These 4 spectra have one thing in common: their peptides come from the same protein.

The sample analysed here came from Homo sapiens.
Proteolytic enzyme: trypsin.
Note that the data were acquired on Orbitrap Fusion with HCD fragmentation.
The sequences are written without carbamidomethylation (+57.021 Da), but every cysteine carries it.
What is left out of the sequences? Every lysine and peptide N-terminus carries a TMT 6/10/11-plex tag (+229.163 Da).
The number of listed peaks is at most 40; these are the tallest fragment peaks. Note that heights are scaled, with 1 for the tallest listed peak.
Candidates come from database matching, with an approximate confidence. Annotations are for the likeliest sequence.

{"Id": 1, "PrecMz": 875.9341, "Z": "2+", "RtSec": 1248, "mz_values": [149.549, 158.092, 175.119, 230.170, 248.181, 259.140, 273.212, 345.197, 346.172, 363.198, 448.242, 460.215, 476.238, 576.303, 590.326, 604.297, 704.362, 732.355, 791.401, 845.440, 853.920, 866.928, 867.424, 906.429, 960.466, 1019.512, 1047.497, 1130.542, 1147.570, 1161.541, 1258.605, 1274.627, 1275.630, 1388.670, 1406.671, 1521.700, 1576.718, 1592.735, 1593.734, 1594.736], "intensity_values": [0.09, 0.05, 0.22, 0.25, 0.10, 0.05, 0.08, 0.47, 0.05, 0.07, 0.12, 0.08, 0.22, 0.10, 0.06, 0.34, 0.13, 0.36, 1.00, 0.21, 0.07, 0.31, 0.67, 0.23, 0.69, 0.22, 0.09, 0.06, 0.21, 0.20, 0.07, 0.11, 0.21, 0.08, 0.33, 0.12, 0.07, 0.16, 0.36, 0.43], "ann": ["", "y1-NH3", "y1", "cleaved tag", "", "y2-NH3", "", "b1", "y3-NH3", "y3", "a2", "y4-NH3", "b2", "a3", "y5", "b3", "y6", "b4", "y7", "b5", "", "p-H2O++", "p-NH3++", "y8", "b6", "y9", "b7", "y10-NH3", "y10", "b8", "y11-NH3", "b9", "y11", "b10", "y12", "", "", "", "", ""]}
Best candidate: DMQQLDSNLNSTR [0.99]

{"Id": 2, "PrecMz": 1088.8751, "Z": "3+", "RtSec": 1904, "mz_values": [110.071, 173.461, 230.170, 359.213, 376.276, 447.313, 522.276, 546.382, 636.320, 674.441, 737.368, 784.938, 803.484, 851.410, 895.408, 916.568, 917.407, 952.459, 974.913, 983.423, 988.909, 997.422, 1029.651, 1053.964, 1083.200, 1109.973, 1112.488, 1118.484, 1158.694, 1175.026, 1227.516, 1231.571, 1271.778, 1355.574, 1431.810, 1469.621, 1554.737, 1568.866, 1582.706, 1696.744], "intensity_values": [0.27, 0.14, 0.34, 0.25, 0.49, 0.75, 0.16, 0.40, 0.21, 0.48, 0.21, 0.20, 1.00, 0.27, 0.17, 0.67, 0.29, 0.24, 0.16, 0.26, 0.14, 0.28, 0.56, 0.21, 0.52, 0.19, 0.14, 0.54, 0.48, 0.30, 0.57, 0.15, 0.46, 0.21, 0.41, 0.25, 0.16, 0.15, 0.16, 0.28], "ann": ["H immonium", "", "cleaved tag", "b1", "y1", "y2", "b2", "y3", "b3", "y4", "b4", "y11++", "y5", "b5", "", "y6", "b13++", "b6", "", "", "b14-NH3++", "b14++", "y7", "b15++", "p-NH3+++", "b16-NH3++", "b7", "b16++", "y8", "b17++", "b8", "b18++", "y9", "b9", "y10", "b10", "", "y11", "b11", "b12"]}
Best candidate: EYNTNTCDQNLNHCLELIEQVAK [0.99]

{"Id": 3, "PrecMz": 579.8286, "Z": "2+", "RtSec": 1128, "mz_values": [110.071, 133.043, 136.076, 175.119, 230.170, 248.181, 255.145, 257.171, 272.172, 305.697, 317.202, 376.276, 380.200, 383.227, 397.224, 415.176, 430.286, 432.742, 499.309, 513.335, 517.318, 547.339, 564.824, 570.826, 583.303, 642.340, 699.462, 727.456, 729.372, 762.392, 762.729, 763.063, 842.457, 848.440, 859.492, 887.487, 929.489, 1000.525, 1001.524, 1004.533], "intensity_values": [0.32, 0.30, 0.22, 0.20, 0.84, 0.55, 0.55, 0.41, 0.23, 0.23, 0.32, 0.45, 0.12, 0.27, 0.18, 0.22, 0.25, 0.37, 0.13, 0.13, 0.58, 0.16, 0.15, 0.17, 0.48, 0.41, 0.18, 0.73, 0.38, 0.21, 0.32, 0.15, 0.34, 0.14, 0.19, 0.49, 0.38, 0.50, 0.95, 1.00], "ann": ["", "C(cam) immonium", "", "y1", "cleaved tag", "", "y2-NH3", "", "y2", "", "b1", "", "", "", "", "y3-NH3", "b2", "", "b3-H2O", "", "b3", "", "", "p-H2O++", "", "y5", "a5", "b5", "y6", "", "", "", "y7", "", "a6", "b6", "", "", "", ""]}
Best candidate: SLSPICPR [0.99]

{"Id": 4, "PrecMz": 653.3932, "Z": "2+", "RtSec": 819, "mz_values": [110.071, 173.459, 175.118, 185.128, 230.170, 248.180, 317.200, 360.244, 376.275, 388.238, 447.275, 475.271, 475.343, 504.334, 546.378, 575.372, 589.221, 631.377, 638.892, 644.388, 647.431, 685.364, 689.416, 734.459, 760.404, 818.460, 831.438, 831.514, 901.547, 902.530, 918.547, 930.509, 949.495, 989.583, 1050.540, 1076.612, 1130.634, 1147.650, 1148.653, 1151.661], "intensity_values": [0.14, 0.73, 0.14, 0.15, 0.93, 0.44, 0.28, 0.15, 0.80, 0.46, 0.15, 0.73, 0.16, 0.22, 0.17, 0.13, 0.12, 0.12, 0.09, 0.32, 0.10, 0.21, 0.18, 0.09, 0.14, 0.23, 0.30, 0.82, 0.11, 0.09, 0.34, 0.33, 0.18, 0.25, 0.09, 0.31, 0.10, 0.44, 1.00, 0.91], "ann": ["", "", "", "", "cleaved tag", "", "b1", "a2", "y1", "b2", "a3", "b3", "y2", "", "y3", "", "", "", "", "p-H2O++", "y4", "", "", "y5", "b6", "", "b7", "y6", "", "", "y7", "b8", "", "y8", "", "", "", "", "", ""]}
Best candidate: SASPSTAVK [0.99]

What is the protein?
Mitochondria-eating protein (SPATA18, Q8TC71).

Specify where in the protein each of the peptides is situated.
EYNTNTCDQNLNHCLELIEQVAK (27-49), DMQQLDSNLNSTR (120-132), SASPSTAVK (274-282), SLSPICPR (507-514).

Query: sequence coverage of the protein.
A total of 53 of 538 residues (10%).